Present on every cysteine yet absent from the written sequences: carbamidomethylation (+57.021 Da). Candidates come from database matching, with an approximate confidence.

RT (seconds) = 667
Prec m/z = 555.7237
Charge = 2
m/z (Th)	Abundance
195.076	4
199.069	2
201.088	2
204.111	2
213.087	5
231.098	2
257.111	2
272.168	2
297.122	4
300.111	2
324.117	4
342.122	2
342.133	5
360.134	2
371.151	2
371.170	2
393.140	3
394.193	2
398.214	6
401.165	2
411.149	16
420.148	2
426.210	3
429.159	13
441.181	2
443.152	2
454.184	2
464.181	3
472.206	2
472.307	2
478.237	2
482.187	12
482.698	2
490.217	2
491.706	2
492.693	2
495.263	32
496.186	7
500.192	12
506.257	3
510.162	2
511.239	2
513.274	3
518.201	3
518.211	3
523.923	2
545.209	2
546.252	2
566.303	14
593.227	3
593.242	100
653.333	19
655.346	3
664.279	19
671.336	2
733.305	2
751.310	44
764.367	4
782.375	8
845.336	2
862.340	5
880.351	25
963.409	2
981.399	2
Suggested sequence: ETESAPGS[+79.9663]PR
Match confidence: 99%
Mods: phosphorylation on S8
Calculated monoisotopic mass: 1109.4390 Da
Matched intensity: 75%
Organism: Homo sapiens
Observed mass: 1109.433 Da
Residues whose order the peaks leave open: G7-S8, P9-R10
Labelled peaks: b2-H2O = 213.087; b2 = 231.098; y2 = 272.168; y5^2 = 297.122; b3-H2O = 342.133; b3 = 360.134; y4-H3PO4 = 398.214; b4-H2O = 429.159; y9-NH3^2 = 482.698; y5-H3PO4 = 495.263; y4 = 496.186; b5-H2O = 500.192; b5 = 518.211; y6-H3PO4 = 566.303; y5 = 593.242; y7-H3PO4 = 653.333; y6 = 664.279; y7-H2O = 733.305; y7 = 751.310; y8-H3PO4 = 782.375; y8-H2O = 862.340; y8 = 880.351; y9-H2O = 963.409; y9 = 981.399

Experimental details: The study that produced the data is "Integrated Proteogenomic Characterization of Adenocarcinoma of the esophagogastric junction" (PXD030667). organism=Homo sapiens. Cleaved with trypsin. Instrument | autoflex.